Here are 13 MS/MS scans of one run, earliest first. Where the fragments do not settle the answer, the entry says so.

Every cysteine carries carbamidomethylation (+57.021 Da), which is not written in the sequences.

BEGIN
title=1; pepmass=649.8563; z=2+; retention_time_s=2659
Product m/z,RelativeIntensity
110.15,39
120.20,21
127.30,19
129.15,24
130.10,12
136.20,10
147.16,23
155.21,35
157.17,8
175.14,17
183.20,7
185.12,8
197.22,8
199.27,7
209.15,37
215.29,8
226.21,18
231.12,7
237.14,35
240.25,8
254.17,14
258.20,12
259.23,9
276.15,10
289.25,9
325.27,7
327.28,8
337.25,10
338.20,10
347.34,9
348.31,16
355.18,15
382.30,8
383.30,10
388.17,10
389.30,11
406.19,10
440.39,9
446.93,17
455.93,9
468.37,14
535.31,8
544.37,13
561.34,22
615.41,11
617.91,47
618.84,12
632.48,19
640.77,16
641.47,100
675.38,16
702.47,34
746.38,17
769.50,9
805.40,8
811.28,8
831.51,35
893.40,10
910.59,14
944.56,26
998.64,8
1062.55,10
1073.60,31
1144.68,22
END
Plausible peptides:
#1 [Delta:H(2)C(2)]-KAELESAALNAR 0.85
#2 something else 0.15
Mass error: -0.7 ppm
Annotated peaks: 209.15 (b2-NH3); 831.51 (y8); 155.21 (b1); 702.47 (y7); 1073.60 (y10); 944.56 (y9); 1144.68 (y11); 127.30 (a1); 226.21 (b2); 175.14 (y1); 640.77 (prec-H2O++); 355.18 (b3); 468.37 (b4); 544.37 (y5); 615.41 (y6); 338.20 (b3-NH3); 337.25 (b3-H2O); 440.39 (a4); 157.17 (y1-H2O); 327.28 (a3)

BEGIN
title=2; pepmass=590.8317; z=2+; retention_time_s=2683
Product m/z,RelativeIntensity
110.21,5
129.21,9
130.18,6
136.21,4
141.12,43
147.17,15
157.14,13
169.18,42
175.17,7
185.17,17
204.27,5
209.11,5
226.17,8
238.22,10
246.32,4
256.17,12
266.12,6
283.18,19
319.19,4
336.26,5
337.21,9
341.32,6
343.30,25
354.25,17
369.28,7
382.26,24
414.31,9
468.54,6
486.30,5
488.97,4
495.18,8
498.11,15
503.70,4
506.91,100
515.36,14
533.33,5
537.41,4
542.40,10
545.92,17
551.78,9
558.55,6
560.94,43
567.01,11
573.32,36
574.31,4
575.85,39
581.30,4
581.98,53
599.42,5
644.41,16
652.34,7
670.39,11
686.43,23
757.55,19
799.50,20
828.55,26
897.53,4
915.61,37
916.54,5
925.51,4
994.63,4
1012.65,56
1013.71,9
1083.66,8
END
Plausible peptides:
#1 PAPSALETAPVK 0.90
#2 PAPSALETVPAK 0.10
Mass error: -0.9 ppm
Annotated peaks (first sequence): 506.91 (y10++); 1012.65 (y10); 581.98 (prec-H2O++); 141.12 (a2); 169.18 (b2); 915.61 (y9); 828.55 (y8); 343.30 (y3); 757.55 (y7); 644.41 (y6); 147.17 (y1); 515.36 (y5); 238.22 (a3); 542.40 (y11++); 129.21 (y1-H2O); 414.31 (y4); 1013.71 (y10 iso1); 1083.66 (y11); 266.12 (b3); 336.26 (b4-NH3); 916.54 (y9 iso1); 533.33 (y11-H2O++); 994.63 (y10-H2O); 246.32 (y2); 537.41 (b6); 897.53 (y9-H2O)

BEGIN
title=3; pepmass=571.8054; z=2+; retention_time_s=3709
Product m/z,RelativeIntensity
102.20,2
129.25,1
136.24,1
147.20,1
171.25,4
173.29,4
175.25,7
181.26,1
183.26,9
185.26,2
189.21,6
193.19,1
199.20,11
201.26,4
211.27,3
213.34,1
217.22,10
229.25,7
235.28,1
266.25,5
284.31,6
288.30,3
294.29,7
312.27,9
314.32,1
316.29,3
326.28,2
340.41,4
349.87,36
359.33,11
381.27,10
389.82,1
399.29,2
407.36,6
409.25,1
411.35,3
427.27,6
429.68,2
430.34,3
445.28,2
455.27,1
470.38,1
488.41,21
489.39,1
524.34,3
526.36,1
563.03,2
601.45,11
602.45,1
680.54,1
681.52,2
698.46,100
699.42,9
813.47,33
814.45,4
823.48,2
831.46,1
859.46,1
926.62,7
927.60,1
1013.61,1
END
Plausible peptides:
#1 ESIDPIEAIR 0.99
Mass error: -1.4 ppm
Annotated peaks: 698.46 (y6); 349.87 (y6++); 813.47 (y7); 488.41 (y4); 601.45 (y5); 199.20 (b2-H2O); 359.33 (y3); 217.22 (b2); 312.27 (b3-H2O); 699.42 (y6 iso1); 926.62 (y8); 175.25 (y1); 427.27 (b4-H2O); 189.21 (a2); 407.36 (y7++); 814.45 (y7 iso1); 524.34 (b5-H2O); 288.30 (y2); 681.52 (y6-NH3); 489.39 (y4 iso1); 927.60 (y8 iso1); 602.45 (y5 iso1)

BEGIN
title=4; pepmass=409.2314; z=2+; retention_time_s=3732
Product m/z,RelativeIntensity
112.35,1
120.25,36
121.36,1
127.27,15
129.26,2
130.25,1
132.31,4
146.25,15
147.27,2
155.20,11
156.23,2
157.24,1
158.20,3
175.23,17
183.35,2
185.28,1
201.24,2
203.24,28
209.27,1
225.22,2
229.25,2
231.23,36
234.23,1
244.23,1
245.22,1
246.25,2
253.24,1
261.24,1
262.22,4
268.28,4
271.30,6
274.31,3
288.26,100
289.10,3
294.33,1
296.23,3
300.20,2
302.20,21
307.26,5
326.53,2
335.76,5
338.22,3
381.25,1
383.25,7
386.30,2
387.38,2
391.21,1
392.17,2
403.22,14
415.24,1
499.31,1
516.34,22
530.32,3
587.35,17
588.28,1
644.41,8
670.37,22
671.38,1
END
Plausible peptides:
#1 [Delta:H(2)C(2)]-FGALDIR 0.80
#2 something else 0.20
Annotated peaks: 288.26 (y2); 231.23 (b2); 120.25 (immonium F); 203.24 (a2); 516.34 (y4); 302.20 (b3); 587.35 (y5); 175.23 (y1); 146.25 (a1); 403.22 (y3); 644.41 (y6); 271.30 (y2-NH3); 274.31 (a3); 530.32 (b5); 158.20 (y1-NH3); 386.30 (y3-NH3); 588.28 (y5 iso1)

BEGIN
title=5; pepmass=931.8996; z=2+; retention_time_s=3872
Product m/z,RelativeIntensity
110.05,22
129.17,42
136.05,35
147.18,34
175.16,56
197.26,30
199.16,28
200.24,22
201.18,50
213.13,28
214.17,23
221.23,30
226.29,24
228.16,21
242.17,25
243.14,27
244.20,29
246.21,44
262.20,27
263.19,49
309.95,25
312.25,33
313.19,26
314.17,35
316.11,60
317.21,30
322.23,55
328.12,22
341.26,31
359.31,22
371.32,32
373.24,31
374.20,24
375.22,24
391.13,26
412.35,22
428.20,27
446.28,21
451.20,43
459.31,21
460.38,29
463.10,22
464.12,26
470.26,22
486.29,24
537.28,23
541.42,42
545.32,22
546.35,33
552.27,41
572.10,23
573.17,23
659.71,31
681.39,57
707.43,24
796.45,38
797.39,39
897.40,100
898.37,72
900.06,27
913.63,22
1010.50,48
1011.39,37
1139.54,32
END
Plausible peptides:
#1 AEDM[Oxidation]FNQLTDETEFR as its M+1 isotope 0.99
Annotated peaks: 897.40 (y7); 898.37 (y7 iso1); 316.11 (b3); 681.39 (y5); 175.16 (y1); 322.23 (y2); 201.18 (b2); 1010.50 (y8); 451.20 (y3); 552.27 (y4); 796.45 (y6); 1011.39 (y8 iso1); 463.10 (b4)

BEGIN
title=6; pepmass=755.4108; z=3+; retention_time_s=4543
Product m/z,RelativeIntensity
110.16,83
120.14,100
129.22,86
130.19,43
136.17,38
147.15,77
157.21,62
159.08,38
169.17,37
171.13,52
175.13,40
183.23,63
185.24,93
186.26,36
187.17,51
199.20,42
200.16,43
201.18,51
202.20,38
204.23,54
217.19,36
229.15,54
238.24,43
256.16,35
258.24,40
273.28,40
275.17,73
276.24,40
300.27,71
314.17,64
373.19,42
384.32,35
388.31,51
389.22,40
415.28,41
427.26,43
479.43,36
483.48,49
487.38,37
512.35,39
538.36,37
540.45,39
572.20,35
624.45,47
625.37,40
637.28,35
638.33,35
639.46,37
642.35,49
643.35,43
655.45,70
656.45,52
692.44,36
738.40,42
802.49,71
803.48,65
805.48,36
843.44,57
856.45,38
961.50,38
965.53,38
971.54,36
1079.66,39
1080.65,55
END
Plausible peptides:
#1 [Acetyl]-KLNSAVFPSAQGGPLMHVIAGK 0.85
#2 something else 0.15
Mass error: -1.8 ppm
Annotated peaks: 120.14 (immonium F); 110.16 (immonium H); 147.15 (y1); 275.17 (y3); 802.49 (b7); 655.45 (b6); 204.23 (y2); 171.13 (b1); 388.31 (y4); 624.45 (y6); 540.45 (y11++); 1079.66 (y11); 965.53 (y9); 487.38 (y5); 805.48 (y16++); 256.16 (a2)

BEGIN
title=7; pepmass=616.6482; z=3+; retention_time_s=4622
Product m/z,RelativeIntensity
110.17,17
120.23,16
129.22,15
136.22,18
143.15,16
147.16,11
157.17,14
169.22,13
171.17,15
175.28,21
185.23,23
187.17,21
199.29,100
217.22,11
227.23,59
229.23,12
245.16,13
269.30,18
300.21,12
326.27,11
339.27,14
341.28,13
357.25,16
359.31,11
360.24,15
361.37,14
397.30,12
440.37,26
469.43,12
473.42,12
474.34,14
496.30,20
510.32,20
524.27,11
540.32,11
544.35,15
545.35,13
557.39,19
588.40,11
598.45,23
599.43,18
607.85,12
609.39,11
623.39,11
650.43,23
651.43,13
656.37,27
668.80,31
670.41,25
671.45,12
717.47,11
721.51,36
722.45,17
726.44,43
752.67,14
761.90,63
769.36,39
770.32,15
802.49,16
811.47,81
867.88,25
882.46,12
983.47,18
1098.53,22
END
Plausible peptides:
#1 LLVAN[Deamidated]THDTILCFSSR 0.98
Mass error: -1.1 ppm
Annotated peaks: 199.29 (a2); 811.47 (y14++); 761.90 (y13++); 227.23 (b2); 726.44 (y12++); 769.36 (y6); 668.80 (y11++); 656.37 (y5); 867.88 (y15++); 1098.53 (y9); 175.28 (y1 or y3++); 496.30 (y4); 983.47 (y8); 110.17 (immonium H); 120.23 (immonium F); 770.32 (y6 iso1); 157.17 (y1-H2O); 245.16 (y2-NH3); 882.46 (y7); 397.30 (b4); 326.27 (b3); 540.32 (b10++)

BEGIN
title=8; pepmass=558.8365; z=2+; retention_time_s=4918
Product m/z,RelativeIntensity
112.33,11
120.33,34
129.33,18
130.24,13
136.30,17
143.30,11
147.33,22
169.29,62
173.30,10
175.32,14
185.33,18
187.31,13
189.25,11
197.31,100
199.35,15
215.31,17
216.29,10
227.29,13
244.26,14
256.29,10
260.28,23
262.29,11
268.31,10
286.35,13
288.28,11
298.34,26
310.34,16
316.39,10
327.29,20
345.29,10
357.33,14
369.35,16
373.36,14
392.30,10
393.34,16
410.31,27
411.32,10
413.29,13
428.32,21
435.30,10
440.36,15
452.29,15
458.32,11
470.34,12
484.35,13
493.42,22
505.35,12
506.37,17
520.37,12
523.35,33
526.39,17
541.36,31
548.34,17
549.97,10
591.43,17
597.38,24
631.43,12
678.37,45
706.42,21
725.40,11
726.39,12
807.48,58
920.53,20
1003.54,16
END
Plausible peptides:
#1 [Delta:H(2)C(2)]-LGLTDAFLIK 0.85
#2 something else 0.15
Mass error: -0.5 ppm
Annotated peaks: 197.31 (b2); 169.29 (a2); 807.48 (y7); 120.33 (immonium F); 597.38 (b6); 260.28 (y2); 706.42 (y6); 920.53 (y8); 591.43 (y5); 526.39 (b5); 393.34 (b4-H2O); 310.34 (b3); 373.36 (y3); 520.37 (y4); 726.39 (b7-H2O); 549.97 (prec-H2O++); 411.32 (b4)

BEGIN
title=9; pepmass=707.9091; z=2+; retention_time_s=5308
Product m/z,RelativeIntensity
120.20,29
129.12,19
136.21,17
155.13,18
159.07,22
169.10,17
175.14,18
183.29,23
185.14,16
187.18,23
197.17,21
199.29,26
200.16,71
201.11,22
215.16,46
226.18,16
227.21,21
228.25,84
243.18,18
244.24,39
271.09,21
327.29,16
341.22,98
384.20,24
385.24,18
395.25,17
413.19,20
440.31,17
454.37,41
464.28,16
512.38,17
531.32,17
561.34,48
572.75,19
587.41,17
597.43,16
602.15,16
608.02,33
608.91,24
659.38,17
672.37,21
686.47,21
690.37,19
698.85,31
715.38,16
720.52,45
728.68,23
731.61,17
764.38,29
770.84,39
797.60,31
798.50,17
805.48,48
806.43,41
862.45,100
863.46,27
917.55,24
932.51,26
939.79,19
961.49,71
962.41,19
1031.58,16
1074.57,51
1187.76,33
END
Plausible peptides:
#1 NIIIVGPFPVW[Dioxidation]K 0.90
Mass error: +1.1 ppm
Annotated peaks: 862.45 (y7); 341.22 (b3); 228.25 (b2); 200.16 (a2); 961.49 (y8); 1074.57 (y9); 561.34 (y4); 805.48 (y6); 454.37 (b4); 1187.76 (y10); 698.85 (prec-H2O++); 120.20 (immonium F); 863.46 (y7 iso1); 129.12 (y1-H2O); 690.37 (y5-H2O or b7-NH3); 962.41 (y8 iso1); 464.28 (y3)

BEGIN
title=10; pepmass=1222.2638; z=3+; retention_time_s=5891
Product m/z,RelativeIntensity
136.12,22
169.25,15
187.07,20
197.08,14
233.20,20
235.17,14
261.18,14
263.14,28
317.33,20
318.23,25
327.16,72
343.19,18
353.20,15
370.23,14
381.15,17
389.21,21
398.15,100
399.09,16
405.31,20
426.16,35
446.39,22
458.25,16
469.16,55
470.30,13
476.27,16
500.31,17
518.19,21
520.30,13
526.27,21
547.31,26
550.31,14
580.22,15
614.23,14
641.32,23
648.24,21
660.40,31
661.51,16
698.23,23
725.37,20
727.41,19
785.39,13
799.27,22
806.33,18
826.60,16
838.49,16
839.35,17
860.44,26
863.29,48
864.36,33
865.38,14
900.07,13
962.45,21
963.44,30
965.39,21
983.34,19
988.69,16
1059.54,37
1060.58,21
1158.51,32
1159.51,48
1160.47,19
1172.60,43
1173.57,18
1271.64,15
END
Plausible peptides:
#1 MMYIDALVDKETGTLVSPYGASYPVVGGTGWNSGK as its M+1 isotope 0.90
Annotated peaks: 398.15 (a3); 469.16 (b8++); 863.29 (y9); 426.16 (b3); 864.36 (y9 iso1); 1158.51 (y12); 263.14 (b2); 136.12 (immonium Y); 962.45 (y10); 648.24 (y6); 725.37 (b6 or b13-H2O++); 187.07 (y2-NH3); 405.31 (y4); 806.33 (y8); 838.49 (b7)

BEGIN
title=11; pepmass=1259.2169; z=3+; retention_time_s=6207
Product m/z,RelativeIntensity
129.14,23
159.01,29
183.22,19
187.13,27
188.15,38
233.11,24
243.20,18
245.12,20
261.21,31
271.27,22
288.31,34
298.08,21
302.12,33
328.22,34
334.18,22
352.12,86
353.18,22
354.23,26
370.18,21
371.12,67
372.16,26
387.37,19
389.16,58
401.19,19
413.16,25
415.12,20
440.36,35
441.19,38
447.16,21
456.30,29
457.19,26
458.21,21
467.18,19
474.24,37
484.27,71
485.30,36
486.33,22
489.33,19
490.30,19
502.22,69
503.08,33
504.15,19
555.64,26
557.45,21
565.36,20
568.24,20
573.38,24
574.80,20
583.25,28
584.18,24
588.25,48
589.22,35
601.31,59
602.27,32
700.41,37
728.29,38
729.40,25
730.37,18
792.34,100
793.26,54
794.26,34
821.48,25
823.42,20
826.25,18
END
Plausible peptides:
#1 DADSIVVNSALSQEEQDEDDPYADFKVPDDLM[Oxidation]W as its M+3 isotope 0.85
#2 something else 0.15
Annotated peaks: 792.34 (y6); 352.12 (y2); 502.22 (b5); 371.12 (b4-H2O); 601.31 (b6); 389.16 (b4); 793.26 (y6 iso1); 700.41 (b7); 302.12 (b3); 583.25 (b6-H2O); 187.13 (b2); 334.18 (y2-H2O); 353.18 (y2 iso1)

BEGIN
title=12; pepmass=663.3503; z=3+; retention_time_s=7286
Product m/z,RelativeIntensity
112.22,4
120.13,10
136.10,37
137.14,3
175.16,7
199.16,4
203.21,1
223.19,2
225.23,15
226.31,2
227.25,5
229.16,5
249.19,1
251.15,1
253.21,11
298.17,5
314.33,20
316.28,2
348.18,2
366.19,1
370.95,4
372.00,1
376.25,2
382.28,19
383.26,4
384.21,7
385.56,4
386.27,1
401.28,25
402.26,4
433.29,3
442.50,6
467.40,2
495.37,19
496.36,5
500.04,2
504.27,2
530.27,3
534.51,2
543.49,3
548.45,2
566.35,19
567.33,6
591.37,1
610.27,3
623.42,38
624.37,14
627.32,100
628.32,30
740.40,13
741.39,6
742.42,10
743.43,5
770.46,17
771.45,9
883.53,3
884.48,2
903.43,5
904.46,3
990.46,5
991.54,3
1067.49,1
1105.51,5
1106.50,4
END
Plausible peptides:
#1 [Delta:H(2)C(2)]-ILELAGFLDSYIPEPER 0.45
#2 [Delta:H(2)C(2)]-IIELAGFLDSYIPEPER 0.45
Annotated peaks (first sequence): 627.32 (y5); 623.42 (b6); 136.10 (immonium Y); 628.32 (y5 iso1); 401.28 (y3); 314.33 (y5++); 382.28 (b3); 495.37 (b4); 566.35 (b5); 770.46 (b7); 225.23 (a2); 624.37 (b6 iso1); 740.40 (y6); 253.21 (b2); 742.42 (a7); 120.13 (immonium F); 771.45 (b7 iso1); 384.21 (y3-NH3); 175.16 (y1); 442.50 (b8++); 567.33 (b5 iso1); 741.39 (y6 iso1); 903.43 (y7); 496.36 (b4 iso1); 1105.51 (y9); 990.46 (y8); 112.22 (a1); 370.95 (y6++); 402.26 (y3 iso1); 1106.50 (y9 iso1); 883.53 (b8); 530.27 (y4); 991.54 (y8 iso1); 433.29 (b8-H2O++); 904.46 (y7 iso1); 543.49 (b10++); 500.04 (b9++); 884.48 (b8 iso1)

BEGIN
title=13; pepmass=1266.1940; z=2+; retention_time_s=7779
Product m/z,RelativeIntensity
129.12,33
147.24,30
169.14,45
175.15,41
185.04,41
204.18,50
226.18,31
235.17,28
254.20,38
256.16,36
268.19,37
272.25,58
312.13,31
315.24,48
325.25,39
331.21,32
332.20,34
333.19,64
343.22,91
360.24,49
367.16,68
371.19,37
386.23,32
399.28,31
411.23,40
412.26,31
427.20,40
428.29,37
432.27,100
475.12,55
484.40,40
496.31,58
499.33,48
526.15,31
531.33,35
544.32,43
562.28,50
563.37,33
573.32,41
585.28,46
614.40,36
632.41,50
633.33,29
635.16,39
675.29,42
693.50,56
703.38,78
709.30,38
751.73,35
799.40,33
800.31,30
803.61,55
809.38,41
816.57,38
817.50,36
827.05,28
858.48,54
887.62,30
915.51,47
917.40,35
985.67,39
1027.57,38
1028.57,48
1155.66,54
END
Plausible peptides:
#1 TMVDDLKNQLGSTVIVLATVVEGK as its M+1 isotope 0.99
Annotated peaks: 432.27 (y4); 703.38 (y7); 333.19 (y3); 632.41 (y6); 204.18 (y2); 562.28 (b5); 1028.57 (y10); 915.51 (y9); 675.29 (b6); 816.57 (y8); 531.33 (y5); 917.40 (b8); 332.20 (b3); 129.12 (y1-H2O); 147.24 (y1)

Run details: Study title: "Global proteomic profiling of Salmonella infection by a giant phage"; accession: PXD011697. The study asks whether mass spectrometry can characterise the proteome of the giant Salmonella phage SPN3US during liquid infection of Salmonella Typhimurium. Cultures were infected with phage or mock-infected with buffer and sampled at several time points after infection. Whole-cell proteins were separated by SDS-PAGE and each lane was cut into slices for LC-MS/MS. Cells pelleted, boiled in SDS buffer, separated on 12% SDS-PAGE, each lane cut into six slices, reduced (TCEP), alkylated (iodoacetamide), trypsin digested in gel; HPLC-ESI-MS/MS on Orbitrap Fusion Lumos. Conditions of this sample: organism: Salmonella enterica serovar Typhimurium; material: cells; medium: M9CA medium with glucose. The digest was prepared with trypsin. Which instrument? Orbitrap Fusion Lumos. Fragment m/z values are accurate only to about 0.5.